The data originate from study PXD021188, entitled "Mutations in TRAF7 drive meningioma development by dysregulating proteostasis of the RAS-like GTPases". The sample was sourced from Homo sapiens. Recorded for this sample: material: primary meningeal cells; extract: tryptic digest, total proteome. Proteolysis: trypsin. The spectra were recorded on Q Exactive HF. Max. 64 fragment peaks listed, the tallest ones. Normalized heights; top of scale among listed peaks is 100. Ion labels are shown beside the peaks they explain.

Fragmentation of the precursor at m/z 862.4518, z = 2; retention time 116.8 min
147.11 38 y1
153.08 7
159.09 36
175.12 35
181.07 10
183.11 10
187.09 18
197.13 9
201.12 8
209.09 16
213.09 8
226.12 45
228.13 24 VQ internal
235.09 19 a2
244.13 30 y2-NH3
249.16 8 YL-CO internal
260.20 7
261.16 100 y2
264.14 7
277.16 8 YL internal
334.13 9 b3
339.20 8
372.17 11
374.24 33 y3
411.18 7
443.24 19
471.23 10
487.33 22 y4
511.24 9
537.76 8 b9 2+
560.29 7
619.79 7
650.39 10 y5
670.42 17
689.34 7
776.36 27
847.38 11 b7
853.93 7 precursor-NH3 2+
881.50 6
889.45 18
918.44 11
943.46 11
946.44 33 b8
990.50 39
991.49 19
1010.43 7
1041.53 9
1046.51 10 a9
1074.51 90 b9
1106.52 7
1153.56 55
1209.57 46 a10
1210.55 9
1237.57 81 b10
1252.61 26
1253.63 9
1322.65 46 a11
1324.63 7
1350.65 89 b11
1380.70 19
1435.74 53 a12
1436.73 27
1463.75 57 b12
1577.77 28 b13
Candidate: MMALDREVQYLLNK - 99%
Protein's organism: Homo sapiens; Neutral mass: 1722.889 Da; Residues the ladder does not order: M1-A3, L4-E7